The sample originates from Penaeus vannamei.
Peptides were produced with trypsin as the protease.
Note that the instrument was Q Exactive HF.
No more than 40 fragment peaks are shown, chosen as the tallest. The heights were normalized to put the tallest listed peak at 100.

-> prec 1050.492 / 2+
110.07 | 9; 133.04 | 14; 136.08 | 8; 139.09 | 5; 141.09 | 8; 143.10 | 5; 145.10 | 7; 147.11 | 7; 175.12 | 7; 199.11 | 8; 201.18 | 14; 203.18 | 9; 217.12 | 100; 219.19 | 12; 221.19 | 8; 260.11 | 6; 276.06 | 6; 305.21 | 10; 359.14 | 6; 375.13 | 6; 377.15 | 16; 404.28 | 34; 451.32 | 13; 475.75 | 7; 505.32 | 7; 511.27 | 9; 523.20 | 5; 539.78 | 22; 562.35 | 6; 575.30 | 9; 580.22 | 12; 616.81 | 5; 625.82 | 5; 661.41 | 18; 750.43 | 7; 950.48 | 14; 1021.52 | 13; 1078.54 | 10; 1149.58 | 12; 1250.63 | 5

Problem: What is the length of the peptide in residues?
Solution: 17 residues long.

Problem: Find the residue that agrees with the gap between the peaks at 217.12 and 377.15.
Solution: Gap 160.03: cysteine (C) with carbamidomethylation, residue mass 160.03.

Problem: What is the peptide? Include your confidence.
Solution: [+304.2054]-VTGVC[+57.0215]EAGATC[+57.0215]VVDC[+57.0215]PT
ID confidence: near certain

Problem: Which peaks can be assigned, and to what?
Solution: imm(C(cam)) (133.04), y2-18 (199.11), y2 (217.12), int. VC[+57.0215] (260.11), int. DC[+57.0215] (276.06), y3-18 (359.14), int. VDC[+57.0215] (375.13), y3 (377.15), b1 (404.28), b2 (505.32), b3 (562.35), b4 (661.41), b6 (950.48), b7 (1021.52), b8 (1078.54), b9 (1149.58), b10 (1250.63)

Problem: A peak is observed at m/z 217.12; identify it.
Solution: Assignment for m/z 217.12: y2, i.e. the last 2 residues (PT), charge 1+.

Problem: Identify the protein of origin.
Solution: Peritrophin-44-like protein (C7M84_008577, A0A3R7P1R8), residues 203 to 219.

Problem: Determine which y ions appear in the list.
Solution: y2 and y3.